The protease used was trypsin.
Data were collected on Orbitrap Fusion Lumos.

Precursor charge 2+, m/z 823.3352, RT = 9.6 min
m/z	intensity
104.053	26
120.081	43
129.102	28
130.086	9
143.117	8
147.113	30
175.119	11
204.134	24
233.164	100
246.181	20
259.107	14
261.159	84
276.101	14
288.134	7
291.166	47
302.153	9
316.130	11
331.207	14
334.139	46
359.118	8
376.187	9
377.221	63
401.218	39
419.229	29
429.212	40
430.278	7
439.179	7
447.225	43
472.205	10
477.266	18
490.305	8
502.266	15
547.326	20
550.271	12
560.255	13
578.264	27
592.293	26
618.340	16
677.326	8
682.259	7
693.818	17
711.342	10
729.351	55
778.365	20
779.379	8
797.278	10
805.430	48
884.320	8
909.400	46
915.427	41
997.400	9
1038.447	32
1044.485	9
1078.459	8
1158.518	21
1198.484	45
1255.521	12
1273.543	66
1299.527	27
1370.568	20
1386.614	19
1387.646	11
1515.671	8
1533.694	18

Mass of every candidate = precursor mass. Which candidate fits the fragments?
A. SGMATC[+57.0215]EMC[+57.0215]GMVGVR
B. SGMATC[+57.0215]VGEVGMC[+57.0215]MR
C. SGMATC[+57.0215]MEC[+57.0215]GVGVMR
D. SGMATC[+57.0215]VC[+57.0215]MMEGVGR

Answer: A
Totals of matched b and y ions: 11 for A, 6 for B, 8 for C and 7 for D.

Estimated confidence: firm
Labelled peaks: immonium M (104.053); y1 (175.119); b3 (276.101); y3 (331.207); y4 (430.278); y6 (618.340); y7 (778.365); y8 (909.400); y9 (1038.447); y10 (1198.484); y11 (1299.527); y12 (1370.568)